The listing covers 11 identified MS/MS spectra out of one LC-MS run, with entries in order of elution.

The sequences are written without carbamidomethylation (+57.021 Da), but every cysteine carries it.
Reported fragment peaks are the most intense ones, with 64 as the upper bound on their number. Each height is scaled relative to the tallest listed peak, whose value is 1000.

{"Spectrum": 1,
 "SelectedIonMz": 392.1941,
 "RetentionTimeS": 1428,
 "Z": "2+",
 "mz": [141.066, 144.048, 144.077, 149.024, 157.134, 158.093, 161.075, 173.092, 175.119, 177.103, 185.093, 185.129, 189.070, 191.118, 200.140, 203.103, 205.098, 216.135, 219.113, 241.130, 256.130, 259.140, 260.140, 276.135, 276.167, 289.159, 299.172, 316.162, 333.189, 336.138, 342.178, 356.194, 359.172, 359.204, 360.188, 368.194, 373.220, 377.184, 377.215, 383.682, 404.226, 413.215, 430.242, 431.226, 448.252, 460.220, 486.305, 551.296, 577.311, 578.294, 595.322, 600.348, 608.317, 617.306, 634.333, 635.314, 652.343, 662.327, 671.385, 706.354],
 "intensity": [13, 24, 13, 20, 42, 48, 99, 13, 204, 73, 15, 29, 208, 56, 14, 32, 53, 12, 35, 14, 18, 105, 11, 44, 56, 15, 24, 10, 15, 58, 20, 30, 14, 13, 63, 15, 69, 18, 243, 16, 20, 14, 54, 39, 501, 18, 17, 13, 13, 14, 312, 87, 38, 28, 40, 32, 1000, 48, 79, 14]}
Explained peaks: 175.119 -> y1 +R, 276.167 -> y2 +T, 377.215 -> y3 +T, 448.252 -> y4 +A, 595.322 -> y5 +F, 652.343 -> y6 +G, 189.070 -> b2 +MG, 336.138 -> b3 +F, 158.093 -> y1-NH3, 259.140 -> y2-NH3, 359.204 -> y3-H2O, 360.188 -> y3-NH3, 430.242 -> y4-H2O, 431.226 -> y4-NH3, 577.311 -> y5-H2O, 578.294 -> y5-NH3, 289.159 -> y5-H2O 2+, 634.333 -> y6-H2O, 635.314 -> y6-NH3, 161.075 -> a2, 383.682 -> p-NH3 2+, 173.092 -> int(AT), 177.103 -> int(GF-CO), 185.093 -> int(TT-H2O), 191.118 -> int(FA-CO), 203.103 -> int(TT), 205.098 -> int(GF), 219.113 -> int(FA), 276.135 -> int(GFA), 377.184 -> int(GFAT)
Suggested sequence: MGFATTR [0.99]
Probably mixed in: IANIPTR (2+), giving 185.129 -> b2, 299.172 -> b3, 373.220 -> y3, 486.305 -> y4, 600.348 -> y5, 671.385 -> y6

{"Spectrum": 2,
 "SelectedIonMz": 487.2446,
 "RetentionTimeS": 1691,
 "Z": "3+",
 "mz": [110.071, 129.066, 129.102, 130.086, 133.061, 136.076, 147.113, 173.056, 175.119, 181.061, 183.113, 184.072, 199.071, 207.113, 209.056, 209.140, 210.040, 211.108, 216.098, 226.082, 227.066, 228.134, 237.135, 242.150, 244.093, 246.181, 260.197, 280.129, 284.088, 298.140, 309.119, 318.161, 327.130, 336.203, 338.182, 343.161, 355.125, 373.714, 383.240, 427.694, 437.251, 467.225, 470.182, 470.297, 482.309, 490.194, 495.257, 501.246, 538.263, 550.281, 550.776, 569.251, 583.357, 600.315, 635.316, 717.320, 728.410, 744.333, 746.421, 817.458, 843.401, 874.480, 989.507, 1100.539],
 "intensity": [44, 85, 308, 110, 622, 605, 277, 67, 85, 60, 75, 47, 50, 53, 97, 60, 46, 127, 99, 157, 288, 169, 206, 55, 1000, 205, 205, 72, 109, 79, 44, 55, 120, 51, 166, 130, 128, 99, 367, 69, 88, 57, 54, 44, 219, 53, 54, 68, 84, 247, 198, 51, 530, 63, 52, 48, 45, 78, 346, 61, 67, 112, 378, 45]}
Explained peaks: 147.113 -> y1 +K, 246.181 -> y2 +V, 383.240 -> y3 +H, 482.309 -> y4 +V, 583.357 -> y5 +T, 746.421 -> y6 +Y, 373.714 -> y6 2+, 817.458 -> y7 +A, 874.480 -> y8 +G, 989.507 -> y9 +D, 495.257 -> y9 2+, 244.093 -> b2 +DQ, 343.161 -> b3 +V, 129.102 -> y1-H2O, 130.086 -> y1-NH3, 728.410 -> y6-H2O, 1100.539 -> y10-NH3, 550.281 -> y10-H2O 2+, 550.776 -> y10-NH3 2+, 226.082 -> b2-H2O, 227.066 -> b2-NH3, 216.098 -> a2, 129.066 -> int(GA), 173.056 -> int(DG), 209.140 -> int(VH-CO), 228.134 -> int(QV), 237.135 -> int(VH), 336.203 -> int(VHV), 338.182 -> int(TVH), 437.251 -> int(TVHV), 501.246 -> int(YTVH), 110.071 -> immonium H, 136.076 -> immonium Y
Suggested sequence: DQVQDGAYTVHVK [0.99]

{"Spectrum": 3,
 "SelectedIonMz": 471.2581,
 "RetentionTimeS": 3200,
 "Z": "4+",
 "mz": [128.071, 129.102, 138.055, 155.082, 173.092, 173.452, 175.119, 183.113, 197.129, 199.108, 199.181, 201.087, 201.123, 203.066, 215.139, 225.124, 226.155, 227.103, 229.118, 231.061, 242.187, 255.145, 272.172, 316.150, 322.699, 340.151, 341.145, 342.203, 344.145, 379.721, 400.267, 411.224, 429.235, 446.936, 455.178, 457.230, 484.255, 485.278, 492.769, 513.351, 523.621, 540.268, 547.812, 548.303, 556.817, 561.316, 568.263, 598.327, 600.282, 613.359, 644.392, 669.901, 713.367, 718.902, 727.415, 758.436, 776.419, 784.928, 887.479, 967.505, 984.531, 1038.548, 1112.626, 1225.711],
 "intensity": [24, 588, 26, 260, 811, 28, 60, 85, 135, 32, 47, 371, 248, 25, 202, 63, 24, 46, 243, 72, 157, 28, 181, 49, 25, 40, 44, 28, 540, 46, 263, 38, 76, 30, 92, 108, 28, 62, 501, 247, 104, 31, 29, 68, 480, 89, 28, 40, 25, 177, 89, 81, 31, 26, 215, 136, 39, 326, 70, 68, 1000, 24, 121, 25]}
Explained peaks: 175.119 -> y1 +R, 272.172 -> y2 +P, 400.267 -> y3 +K, 513.351 -> y4 +I, 644.392 -> y5 +M, 322.699 -> y5 2+, 758.436 -> y6 +N, 379.721 -> y6 2+, 887.479 -> y7 +E, 984.531 -> y8 +P, 492.769 -> y8 2+, 1112.626 -> y9 +K, 556.817 -> y9 2+, 1225.711 -> y10 +I, 613.359 -> y10 2+, 669.901 -> y11 2+ +I, 446.936 -> y11 3+, 727.415 -> y12 2+ +D, 485.278 -> y12 3+, 784.928 -> y13 2+ +D, 523.621 -> y13 3+, 561.316 -> y14 3+ +L, 201.087 -> b2 +AE, 255.145 -> y2-NH3, 967.505 -> y8-NH3, 484.255 -> y8-NH3 2+, 547.812 -> y9-H2O 2+, 548.303 -> y9-NH3 2+, 718.902 -> y12-NH3 2+, 776.419 -> y13-NH3 2+, 173.092 -> a2, 199.108 -> int(PE-CO), 201.123 -> int(LD-CO), 203.066 -> int(DD-CO), 226.155 -> int(KP), 227.103 -> int(PE), 229.118 -> int(LD), 231.061 -> int(DD), 242.187 -> int(IK), 341.145 -> int(PEN), 342.203 -> int(DII), 344.145 -> int(LDD), 457.230 -> int(LDDI), 713.367 -> int(PENMIK)
Suggested sequence: AELDDIIKPENMIKPR [0.99]

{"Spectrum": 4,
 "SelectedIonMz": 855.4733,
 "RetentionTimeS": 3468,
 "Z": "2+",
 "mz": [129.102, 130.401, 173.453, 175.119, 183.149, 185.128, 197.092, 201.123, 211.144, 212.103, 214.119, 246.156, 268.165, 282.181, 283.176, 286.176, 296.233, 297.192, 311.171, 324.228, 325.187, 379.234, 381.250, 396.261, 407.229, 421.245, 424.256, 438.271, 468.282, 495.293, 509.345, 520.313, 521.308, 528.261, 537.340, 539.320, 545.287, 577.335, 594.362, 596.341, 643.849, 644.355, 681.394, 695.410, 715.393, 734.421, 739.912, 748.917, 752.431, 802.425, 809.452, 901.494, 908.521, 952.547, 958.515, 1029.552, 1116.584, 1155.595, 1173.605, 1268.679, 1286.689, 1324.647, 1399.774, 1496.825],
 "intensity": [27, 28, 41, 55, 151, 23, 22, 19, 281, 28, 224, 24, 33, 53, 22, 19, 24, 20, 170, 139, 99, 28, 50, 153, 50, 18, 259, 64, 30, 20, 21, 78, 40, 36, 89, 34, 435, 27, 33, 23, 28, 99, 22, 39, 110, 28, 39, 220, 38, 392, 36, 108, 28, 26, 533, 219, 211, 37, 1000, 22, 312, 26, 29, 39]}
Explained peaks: 175.119 -> y1 +R, 246.156 -> y2 +A, 545.287 -> y5 +PMA, 644.355 -> y6 +V, 715.393 -> y7 +A, 802.425 -> y8 +S, 901.494 -> y9 +V, 958.515 -> y10 +G, 1029.552 -> y11 +A, 1116.584 -> y12 +S, 1173.605 -> y13 +G, 1286.689 -> y14 +I, 643.849 -> y14 2+, 1399.774 -> y15 +L, 1496.825 -> y16 +P, 748.917 -> y16 2+, 214.119 -> b2 +VN, 311.171 -> b3 +P, 424.256 -> b4 +L, 537.340 -> b5 +I, 594.362 -> b6 +G, 681.394 -> b7 +S, 752.431 -> b8 +A, 809.452 -> b9 +G, 908.521 -> b10 +V, 528.261 -> y5-NH3, 1155.595 -> y13-H2O, 1268.679 -> y14-H2O, 739.912 -> y16-H2O 2+, 197.092 -> b2-NH3, 407.229 -> b4-NH3, 520.313 -> b5-NH3, 577.335 -> b6-NH3, 734.421 -> b8-H2O, 283.176 -> a3, 396.261 -> a4, 509.345 -> a5, 183.149 -> int(PL-CO), 211.144 -> int(PL), 212.103 -> int(NP), 268.165 -> int(AVP), 324.228 -> int(PLI), 325.187 -> int(NPL), 381.250 -> int(PLIG), 438.271 -> int(NPLI), 468.282 -> int(PLIGS), 539.320 -> int(PLIGSA)
Suggested sequence: VNPLIGSAGVSAVPMAAR [0.99]

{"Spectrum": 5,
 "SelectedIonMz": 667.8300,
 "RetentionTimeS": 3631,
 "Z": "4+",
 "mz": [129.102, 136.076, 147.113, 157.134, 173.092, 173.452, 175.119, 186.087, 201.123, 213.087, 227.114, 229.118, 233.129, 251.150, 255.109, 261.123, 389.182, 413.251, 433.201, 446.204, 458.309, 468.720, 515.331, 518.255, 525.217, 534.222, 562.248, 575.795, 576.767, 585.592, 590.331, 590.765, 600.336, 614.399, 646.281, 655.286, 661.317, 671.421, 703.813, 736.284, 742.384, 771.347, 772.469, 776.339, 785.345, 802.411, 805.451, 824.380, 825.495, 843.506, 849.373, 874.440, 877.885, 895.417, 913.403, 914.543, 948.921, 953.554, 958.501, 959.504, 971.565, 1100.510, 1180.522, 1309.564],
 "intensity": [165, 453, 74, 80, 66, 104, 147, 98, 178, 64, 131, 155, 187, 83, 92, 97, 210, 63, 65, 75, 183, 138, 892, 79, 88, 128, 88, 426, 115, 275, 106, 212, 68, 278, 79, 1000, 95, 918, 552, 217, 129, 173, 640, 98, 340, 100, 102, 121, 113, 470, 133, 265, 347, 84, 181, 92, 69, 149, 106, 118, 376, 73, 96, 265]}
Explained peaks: 175.119 -> y1 +R, 458.309 -> y4 +GIL, 515.331 -> y5 +G, 614.399 -> y6 +V, 671.421 -> y7 +G, 772.469 -> y8 +T, 843.506 -> y9 +A, 914.543 -> y10 +A, 971.565 -> y11 +G, 736.284 -> b6, 534.222 -> b9 2+ +PSF, 1180.522 -> b10 +I, 590.765 -> b10 2+, 1309.564 -> b11 +E, 655.286 -> b11 2+, 703.813 -> b12 2+ +P, 785.345 -> b13 2+ +Y, 849.373 -> b14 2+ +Q, 877.885 -> b15 2+ +G, 585.592 -> b15 3+, 913.403 -> b16 2+ +A, 948.921 -> b17 2+ +A, 825.495 -> y9-H2O, 413.251 -> y9-H2O 2+, 953.554 -> y11-H2O, 958.501 -> y19-NH3 2+, 525.217 -> b9-H2O 2+, 646.281 -> b11-H2O 2+, 776.339 -> b13-H2O 2+, 173.092 -> int(AT), 186.087 -> int(QG), 233.129 -> int(PY-CO), 261.123 -> int(PY), 389.182 -> int(PYQ), 446.204 -> int(PYQG), 136.076 -> immonium Y
Suggested sequence: MESHNHPSFIEPYQGAATGVGGILR [0.99]

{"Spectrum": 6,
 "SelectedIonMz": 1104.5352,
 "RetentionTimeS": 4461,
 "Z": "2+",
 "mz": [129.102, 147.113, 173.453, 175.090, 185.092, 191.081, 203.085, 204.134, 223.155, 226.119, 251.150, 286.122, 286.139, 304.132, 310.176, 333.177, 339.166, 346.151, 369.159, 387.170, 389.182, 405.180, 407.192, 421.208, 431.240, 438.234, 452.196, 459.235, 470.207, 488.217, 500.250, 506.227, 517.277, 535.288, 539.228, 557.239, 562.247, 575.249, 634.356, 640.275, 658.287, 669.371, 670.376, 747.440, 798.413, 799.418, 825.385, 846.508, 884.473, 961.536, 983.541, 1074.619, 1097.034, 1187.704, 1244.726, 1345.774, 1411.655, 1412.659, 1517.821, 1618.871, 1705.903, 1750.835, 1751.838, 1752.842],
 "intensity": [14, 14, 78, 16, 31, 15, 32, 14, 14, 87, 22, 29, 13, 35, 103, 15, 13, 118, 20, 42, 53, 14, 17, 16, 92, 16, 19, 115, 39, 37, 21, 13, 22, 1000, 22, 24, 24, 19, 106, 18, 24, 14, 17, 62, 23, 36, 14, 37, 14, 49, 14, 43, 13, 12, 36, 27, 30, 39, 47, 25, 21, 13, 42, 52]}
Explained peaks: 147.113 -> y1 +K, 204.134 -> y2 +G, 333.177 -> y3 +E, 562.247 -> y5 +ND, 346.151 -> b3 +(-17.03)-QPH, 459.235 -> b4 +L, 669.371 -> b6 +PL, 798.413 -> b7 +E, 129.102 -> y1-H2O, 191.081 -> b2-H2O, 431.240 -> a4
Suggested sequence: (-17.03)-QPHLPLEPDVGFAYVNDEGK [0.90]

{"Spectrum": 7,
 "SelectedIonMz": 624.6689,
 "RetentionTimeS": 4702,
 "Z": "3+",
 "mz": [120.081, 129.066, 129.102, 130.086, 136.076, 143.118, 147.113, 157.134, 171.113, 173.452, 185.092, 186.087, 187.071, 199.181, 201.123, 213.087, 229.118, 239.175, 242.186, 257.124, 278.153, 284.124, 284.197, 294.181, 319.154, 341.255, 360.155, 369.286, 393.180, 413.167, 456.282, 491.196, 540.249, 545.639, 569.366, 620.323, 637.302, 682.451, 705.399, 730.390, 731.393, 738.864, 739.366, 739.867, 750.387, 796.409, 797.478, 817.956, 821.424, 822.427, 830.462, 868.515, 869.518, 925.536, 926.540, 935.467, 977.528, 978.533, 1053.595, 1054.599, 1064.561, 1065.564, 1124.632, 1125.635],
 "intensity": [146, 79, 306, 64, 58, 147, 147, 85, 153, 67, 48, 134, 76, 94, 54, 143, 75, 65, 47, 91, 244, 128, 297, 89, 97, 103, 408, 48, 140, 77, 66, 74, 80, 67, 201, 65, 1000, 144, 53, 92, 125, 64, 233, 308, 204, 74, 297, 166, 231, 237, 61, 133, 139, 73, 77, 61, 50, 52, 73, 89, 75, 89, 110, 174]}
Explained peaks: 147.113 -> y1 +K, 294.181 -> y2 +F, 730.390 -> y6, 171.113 -> b2 +LG, 284.197 -> b3 +L, 129.102 -> y1-H2O, 130.086 -> y1-NH3, 143.118 -> a2, 120.081 -> immonium F
Suggested sequence: LGLLPDAESFVGEHIFK [0.90]
Probably mixed in: KLVDLLDAGQALPFDMK (3+), giving 242.186 -> b2, 278.153 -> y2, 341.255 -> b3, 393.180 -> y3, 456.282 -> b4, 540.249 -> y4, 569.366 -> b5, 637.302 -> y5, 682.451 -> b6, 750.387 -> y6, 797.478 -> b7, 821.424 -> y7, 868.515 -> b8, 925.536 -> b9, 1053.595 -> b10, 1124.632 -> b11

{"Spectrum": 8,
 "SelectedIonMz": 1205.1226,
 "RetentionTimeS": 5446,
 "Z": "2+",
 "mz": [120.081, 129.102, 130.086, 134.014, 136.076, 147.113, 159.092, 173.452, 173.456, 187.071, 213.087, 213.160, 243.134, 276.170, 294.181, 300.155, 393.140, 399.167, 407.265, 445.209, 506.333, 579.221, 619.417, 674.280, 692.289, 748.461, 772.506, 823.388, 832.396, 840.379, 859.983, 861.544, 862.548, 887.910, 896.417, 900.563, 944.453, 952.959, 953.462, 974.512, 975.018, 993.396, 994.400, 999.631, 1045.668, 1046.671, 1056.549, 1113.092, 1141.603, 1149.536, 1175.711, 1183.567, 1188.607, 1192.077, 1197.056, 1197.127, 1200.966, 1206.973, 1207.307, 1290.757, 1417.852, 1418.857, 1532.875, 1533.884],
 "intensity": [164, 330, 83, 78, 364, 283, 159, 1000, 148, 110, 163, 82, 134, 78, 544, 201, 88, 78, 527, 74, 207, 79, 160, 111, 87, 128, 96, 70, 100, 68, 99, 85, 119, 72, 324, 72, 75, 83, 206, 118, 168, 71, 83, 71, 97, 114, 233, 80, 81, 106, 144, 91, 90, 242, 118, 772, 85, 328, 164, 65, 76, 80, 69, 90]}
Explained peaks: 147.113 -> y1 +K, 294.181 -> y2 +F, 407.265 -> y3 +L, 506.333 -> y4 +V, 619.417 -> y5 +L, 748.461 -> y6 +E, 861.544 -> y7 +L, 1045.668 -> y9 +AL, 187.071 -> b2 +EG, 300.155 -> b3 +L, 692.289 -> b6 +YND, 993.396 -> b8 +WD, 129.102 -> y1-H2O, 130.086 -> y1-NH3, 276.170 -> y2-H2O, 445.209 -> b4-H2O, 674.280 -> b6-H2O, 393.140 -> int(YND), 579.221 -> int(YNDW), 120.081 -> immonium F, 136.076 -> immonium Y, 159.092 -> immonium W, 994.400 -> b8 M+1, 1046.671 -> y9 M+1
Suggested sequence: EGLYNDWDNKEALLELVLFK [0.99]

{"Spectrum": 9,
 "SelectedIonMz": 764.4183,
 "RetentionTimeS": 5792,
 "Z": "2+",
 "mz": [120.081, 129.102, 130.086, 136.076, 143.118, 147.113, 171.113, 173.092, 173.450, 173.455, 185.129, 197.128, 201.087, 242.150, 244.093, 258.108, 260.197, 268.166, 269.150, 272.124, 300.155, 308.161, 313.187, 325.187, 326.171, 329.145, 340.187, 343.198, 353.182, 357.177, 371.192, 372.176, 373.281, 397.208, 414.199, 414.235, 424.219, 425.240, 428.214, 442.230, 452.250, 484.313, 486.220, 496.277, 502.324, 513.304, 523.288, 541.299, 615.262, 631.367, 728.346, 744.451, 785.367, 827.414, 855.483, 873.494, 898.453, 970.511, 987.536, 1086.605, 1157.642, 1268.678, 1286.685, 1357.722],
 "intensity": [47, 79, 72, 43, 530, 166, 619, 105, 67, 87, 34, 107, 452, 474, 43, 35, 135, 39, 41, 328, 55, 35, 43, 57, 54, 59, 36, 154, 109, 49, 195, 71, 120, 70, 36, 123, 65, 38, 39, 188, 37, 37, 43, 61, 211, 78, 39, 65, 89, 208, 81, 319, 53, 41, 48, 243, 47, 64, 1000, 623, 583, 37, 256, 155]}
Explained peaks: 147.113 -> y1 +K, 260.197 -> y2 +L, 373.281 -> y3 +L, 502.324 -> y4 +E, 631.367 -> y5 +E, 744.451 -> y6 +L, 873.494 -> y7 +E, 987.536 -> y8 +N, 1086.605 -> y9 +V, 1157.642 -> y10 +A, 1286.685 -> y11 +E, 1357.722 -> y12 +A, 171.113 -> b2 +GL, 242.150 -> b3 +A, 371.192 -> b4 +E, 442.230 -> b5 +A, 541.299 -> b6 +V, 129.102 -> y1-H2O, 130.086 -> y1-NH3, 484.313 -> y4-H2O, 855.483 -> y7-H2O, 970.511 -> y8-NH3, 1268.678 -> y11-H2O, 353.182 -> b4-H2O, 424.219 -> b5-H2O, 523.288 -> b6-H2O, 143.118 -> a2, 343.198 -> a4, 414.235 -> a5, 513.304 -> a6, 173.092 -> int(AE-CO), 185.129 -> int(LA), 201.087 -> int(AE), 244.093 -> int(NE), 272.124 -> int(AEA), 300.155 -> int(EAV), 357.177 -> int(NEL), 372.176 -> int(ELE), 414.199 -> int(EAVN), 486.220 -> int(NELE)
Suggested sequence: GLAEAVNELEELLK [0.99]

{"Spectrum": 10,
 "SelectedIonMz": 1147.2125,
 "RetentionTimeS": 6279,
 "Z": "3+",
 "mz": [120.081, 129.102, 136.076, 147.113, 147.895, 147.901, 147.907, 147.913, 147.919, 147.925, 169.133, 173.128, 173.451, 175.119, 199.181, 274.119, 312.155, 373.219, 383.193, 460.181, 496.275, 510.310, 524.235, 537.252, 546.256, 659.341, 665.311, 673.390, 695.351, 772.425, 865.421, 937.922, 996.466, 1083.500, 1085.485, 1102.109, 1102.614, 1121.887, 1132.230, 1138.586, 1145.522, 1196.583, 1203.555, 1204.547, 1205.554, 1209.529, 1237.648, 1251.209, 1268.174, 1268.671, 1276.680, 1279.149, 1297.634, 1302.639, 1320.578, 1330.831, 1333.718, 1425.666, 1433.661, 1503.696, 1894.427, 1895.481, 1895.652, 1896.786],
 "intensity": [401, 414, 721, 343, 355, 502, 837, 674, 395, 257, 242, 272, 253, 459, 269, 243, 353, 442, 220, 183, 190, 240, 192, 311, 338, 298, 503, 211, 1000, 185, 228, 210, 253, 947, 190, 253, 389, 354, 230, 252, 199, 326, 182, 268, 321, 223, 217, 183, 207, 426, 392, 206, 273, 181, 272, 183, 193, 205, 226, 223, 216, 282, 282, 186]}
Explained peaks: 147.113 -> y1 +K, 537.252 -> y5, 665.311 -> y7 +GA, 865.421 -> y9 +SI, 996.466 -> y10 +M, 1083.500 -> y11 +S, 1196.583 -> y12 +I, 1297.634 -> y13 +T, 1425.666 -> b13, 129.102 -> y1-H2O, 173.128 -> a2, 120.081 -> immonium F, 136.076 -> immonium Y
Suggested sequence: SLLSGNFTNSEFQIGAYANQTISMSIGATSSDK [0.90]

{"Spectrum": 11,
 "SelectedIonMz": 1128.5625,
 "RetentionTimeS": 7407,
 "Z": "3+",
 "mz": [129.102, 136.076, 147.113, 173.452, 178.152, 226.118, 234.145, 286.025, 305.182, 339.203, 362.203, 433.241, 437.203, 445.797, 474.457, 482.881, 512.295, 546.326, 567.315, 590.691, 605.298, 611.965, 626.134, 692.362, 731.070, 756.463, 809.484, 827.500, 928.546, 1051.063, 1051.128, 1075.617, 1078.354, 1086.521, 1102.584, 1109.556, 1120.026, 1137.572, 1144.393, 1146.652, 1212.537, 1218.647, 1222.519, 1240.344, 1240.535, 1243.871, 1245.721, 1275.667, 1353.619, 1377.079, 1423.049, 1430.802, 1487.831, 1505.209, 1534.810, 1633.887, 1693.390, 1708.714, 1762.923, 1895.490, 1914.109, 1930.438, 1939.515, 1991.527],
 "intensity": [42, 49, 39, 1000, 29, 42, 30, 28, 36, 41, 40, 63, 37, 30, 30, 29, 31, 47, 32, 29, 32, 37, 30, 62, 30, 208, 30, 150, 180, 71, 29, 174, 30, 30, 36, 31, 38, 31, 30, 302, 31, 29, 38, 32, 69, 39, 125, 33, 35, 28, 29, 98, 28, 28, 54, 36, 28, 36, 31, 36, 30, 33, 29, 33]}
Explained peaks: 147.113 -> y1 +K, 234.145 -> y2 +S, 305.182 -> y3 +A, 362.203 -> y4 +G, 433.241 -> y5 +A, 546.326 -> y6 +I, 756.463 -> y8 +PL, 827.500 -> y9 +A, 928.546 -> y10 +T, 1075.617 -> y11 +F, 1146.652 -> y12 +A, 1245.721 -> y13 +V, 1430.802 -> y16 +GGA, 437.203 -> b4, 1240.535 -> b12, 1353.619 -> b13 +I, 129.102 -> y1-H2O, 809.484 -> y9-H2O, 605.298 -> b6-H2O, 1222.519 -> b12-H2O, 1212.537 -> a12, 136.076 -> immonium Y
Suggested sequence: TAYTSVSSDDNVILGMGNGAGGAVAFTAPLIAGASK [0.90]

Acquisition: Species in the dataset: Sulfurospirillum multivorans and Sulfurospirillum cavolei NBRC 109482. Digestion protease: trypsin. These are HCD spectra acquired on Orbitrap Fusion.